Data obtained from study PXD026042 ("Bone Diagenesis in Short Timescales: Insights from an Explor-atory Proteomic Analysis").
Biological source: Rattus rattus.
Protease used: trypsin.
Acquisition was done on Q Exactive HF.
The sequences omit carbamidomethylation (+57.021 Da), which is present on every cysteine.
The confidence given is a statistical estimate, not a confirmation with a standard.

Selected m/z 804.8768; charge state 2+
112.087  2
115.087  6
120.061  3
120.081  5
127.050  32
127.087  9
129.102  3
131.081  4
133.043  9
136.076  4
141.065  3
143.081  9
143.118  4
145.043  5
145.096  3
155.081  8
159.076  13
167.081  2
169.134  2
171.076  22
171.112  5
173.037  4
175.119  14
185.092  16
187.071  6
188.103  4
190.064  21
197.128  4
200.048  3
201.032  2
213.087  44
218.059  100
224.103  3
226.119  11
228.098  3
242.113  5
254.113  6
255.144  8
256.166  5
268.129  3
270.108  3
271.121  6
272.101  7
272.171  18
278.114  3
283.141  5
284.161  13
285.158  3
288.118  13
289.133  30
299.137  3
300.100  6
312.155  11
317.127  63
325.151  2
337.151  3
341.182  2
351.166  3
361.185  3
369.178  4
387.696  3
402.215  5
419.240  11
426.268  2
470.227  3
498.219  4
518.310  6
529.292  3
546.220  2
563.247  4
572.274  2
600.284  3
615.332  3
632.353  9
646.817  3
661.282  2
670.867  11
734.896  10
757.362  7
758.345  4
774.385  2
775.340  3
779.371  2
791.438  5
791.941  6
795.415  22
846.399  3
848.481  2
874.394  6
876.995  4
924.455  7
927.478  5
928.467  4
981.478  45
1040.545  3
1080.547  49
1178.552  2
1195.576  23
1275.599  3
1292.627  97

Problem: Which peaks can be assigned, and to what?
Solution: 112.087 -> immonium R-NH3, 120.081 -> immonium F, 133.043 -> a1+, 136.076 -> immonium Y, 159.076 -> internal GE-CO, 169.134 -> internal VP-CO, 175.119 -> y1+, 185.092 -> internal PD-CO, 187.071 -> internal GE, 190.064 -> a2+, 197.128 -> internal VP, 200.048 -> b2-H2O+, 213.087 -> internal PD, 218.059 -> b2+, 255.144 -> y2-NH3+, 272.171 -> y2+, 278.114 -> internal YN, 289.133 -> a3+, 312.155 -> internal VPD, 317.127 -> b3+, 361.185 -> internal NVF, 369.178 -> internal GVPD, 402.215 -> y3-NH3+, 419.240 -> y3+, 498.219 -> internal PDVGE, 518.310 -> y4+, 632.353 -> y5+, 646.817 -> y11++, 661.282 -> internal PDVGEY, 795.415 -> y6+, 924.455 -> y7+, 981.478 -> y8+, 1080.547 -> y9+, 1178.552 -> y10-NH3+, 1195.576 -> y10+, 1275.599 -> y11-NH3+, 1292.627 -> y11+

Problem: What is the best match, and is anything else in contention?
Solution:
- CGVPDVGEYNVFPR: 99%

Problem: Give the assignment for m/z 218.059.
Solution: The ion b2+ accounts for m/z 218.059: the first 2 residues (CG), charge 1+.

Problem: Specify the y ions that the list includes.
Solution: y1, y2, y3, y4, y5, y6, y7, y8, y9, y10 and y11.

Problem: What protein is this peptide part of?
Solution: Collagenase 3 (Mmp13, A6JN28, Rattus norvegicus), residues 97 to 110.

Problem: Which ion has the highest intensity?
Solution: The peak at m/z 218.059 is assigned to b2+, which represents the first 2 residues (CG), charge 1+.